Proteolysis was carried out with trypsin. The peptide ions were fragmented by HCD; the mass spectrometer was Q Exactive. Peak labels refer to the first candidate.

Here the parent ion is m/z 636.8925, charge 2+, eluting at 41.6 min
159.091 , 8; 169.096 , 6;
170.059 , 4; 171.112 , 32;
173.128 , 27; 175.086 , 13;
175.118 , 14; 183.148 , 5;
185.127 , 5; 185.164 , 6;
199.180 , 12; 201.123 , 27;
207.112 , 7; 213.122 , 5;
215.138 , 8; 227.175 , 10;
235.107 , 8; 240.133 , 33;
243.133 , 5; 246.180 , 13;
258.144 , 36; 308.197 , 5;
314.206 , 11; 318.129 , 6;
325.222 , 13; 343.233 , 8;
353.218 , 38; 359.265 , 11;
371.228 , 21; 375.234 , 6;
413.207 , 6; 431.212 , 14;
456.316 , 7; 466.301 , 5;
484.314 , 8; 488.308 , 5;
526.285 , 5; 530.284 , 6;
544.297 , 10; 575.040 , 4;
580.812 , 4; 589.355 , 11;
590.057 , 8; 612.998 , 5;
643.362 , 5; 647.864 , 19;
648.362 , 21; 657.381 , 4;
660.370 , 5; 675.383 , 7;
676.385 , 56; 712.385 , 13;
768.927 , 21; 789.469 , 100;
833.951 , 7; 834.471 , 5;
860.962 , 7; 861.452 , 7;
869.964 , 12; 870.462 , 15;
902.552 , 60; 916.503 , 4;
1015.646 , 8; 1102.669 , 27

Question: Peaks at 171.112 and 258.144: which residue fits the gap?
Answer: They sit 87.032 apart, and that matches serine (S) (residue mass 87.032).

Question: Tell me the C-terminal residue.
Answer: Lysine [K].

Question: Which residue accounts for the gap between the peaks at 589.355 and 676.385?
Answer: With a residue mass of 87.032, serine (S) matches the gap of 87.030.

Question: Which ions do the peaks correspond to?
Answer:
- 246.180: y2 +VK
- 359.265: y3 +I
- 488.308: y4 +E
- 589.355: y5 +T
- 676.385: y6 +S
- 789.469: y7 +L
- 902.552: y8 +I
- 1015.646: y9 +L
- 1102.669: y10 +S
- 171.112: b2 +GI
- 258.144: b3 +S
- 371.228: b4 +L
- 484.314: b5 +I
- 240.133: b3-H2O
- 353.218: b4-H2O
- 466.301: b5-H2O
- 343.233: a4
- 456.316: a5
- 173.128: int. IS-CO
- 199.180: int. LI-CO
- 201.123: int. IS
- 215.138: int. EI-CO
- 227.175: int. LI
- 243.133: int. EI
- 314.206: int. ISL
- 318.129: int. STE
- 431.212: int. LSTE

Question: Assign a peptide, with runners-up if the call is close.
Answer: GISLILSTEIVK
Chance of being right: 99%

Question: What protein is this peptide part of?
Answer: monodehydroascorbate reductase (NADH) (LOC104243374, A0A1U7Y148, Nicotiana sylvestris), residues 86 to 97 (other genes whose proteins hold it: 2).

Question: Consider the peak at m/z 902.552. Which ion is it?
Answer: Peak at m/z 902.552, assigned y8: the last 8 residues (ILSTEIVK), charge 1+.

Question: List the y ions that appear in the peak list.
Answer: y2, y3, y4, y5, y6, y7, y8, y9 and y10.

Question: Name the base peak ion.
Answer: mz=789.469; ion=y7; description=the last 7 residues (LSTEIVK), charge 1+